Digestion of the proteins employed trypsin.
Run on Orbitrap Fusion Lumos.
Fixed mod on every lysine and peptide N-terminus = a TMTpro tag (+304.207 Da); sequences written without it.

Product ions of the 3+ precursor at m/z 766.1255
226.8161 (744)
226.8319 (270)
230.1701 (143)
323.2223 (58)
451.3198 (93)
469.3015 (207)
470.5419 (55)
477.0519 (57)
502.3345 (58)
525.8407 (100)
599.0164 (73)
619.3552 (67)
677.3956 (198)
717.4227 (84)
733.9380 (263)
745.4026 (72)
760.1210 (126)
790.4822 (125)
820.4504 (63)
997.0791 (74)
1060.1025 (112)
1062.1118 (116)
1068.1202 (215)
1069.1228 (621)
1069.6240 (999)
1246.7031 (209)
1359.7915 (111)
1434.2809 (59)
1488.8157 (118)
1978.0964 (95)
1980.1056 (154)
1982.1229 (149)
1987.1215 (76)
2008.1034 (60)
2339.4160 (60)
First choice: AKEISSELLNTILTR
Conf.: firm, 99%
Modifications: only the fixed ones
Molecular formula: C89[13C]14H180N22[15N]4O31
Precursor mass error: -4.9 ppm
Matched intensity: 26%
Fragment ions: 469.30 b3^2; 502.33 y4; 525.84 b4^2; 677.40 b7^2; 717.42 y6; 733.94 b8^2; 760.12 prec-H2O^3; 790.48 b9^2; 1246.70 y11; 1359.79 y12; 1488.82 y13